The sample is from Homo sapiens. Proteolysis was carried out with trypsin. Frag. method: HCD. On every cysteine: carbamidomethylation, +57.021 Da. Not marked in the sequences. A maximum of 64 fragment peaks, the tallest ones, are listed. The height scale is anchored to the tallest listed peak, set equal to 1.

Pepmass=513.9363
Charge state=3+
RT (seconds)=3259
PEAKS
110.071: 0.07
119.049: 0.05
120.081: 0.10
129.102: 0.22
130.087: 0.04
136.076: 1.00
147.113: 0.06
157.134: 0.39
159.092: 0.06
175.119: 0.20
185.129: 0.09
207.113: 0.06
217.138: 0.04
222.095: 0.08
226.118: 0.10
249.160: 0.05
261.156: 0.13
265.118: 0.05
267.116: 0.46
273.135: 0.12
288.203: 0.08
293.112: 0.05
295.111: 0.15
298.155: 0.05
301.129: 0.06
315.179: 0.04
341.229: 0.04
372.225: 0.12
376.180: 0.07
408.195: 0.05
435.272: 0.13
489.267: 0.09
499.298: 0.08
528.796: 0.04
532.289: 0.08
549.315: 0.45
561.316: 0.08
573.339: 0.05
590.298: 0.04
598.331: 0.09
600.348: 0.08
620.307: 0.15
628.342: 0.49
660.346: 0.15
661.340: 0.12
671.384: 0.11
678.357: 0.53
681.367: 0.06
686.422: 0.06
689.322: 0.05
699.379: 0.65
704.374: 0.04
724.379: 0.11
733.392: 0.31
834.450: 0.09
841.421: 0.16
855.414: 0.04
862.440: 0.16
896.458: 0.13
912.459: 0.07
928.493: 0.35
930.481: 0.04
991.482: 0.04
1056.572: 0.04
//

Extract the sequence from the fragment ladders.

Charge 3+ and m/z 513.9363 put the neutral mass of the precursor at 1538.787 Da.

y-ion series, C-terminus onward, starting at 19.018 (water plus a proton):
y1 175.119: +156.101 = R
y2 288.203: +113.084 = L/I
y3 435.272: +147.069 = F
y4 549.315: +114.043 = N
y5 678.357: +129.042 = E
y6 841.421: +163.064 = Y
y7 912.459: +71.038 = A
Final y -> MH+: 627.34 = an unassigned stretch

b series from the N-terminal end, starting value H+ (1.007):
b2 185.129: +184.122 = a gap that fits A + L/I (order open)
b3 341.229: +156.100 = R
b5 499.298: +158.069 = a gap that fits A + S, or G + T (order open)
b6 628.342: +129.044 = E
b7 699.379: +71.037 = A
b8 862.440: +163.061 = Y
b9 991.482: +129.042 = E

Putting the steps together: [gap 184.122]R[gap 158.069]EAYENFLR. This is not a full sequence. Read L as L or I.

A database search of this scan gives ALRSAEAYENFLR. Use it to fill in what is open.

184.122 Da is AL, whose residues add up to 184.121.
158.069 Da is SA, whose residues add up to 158.069.
Its calculated mass is 1538.784 Da, and the precursor gives 1538.787.

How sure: secure, 99%
Matched peaks: 120.081 is F immonium, 136.076 is Y immonium, 157.134 is a2, 175.119 is y1, 185.129 is b2, 265.118 is int(YE-CO), 288.203 is y2, 293.112 is int(YE), 315.179 is int(RSA), 341.229 is b3, 435.272 is y3, 499.298 is b5, 532.289 is y4-NH3, 549.315 is y4, 600.348 is a6, 628.342 is b6, 660.346 is y5-H2O, 671.384 is a7, 678.357 is y5, 681.367 is b7-H2O, 699.379 is b7, 834.450 is a8, 841.421 is y6, 862.440 is b8, 912.459 is y7, 991.482 is b9
Probably co-isolated: RLYQYMLNAGLAK (3+, m/z 514.28): 147.113 is y1, 561.316 is b4, 573.339 is y6, 686.422 is y7, 724.379 is b5, 855.414 is b6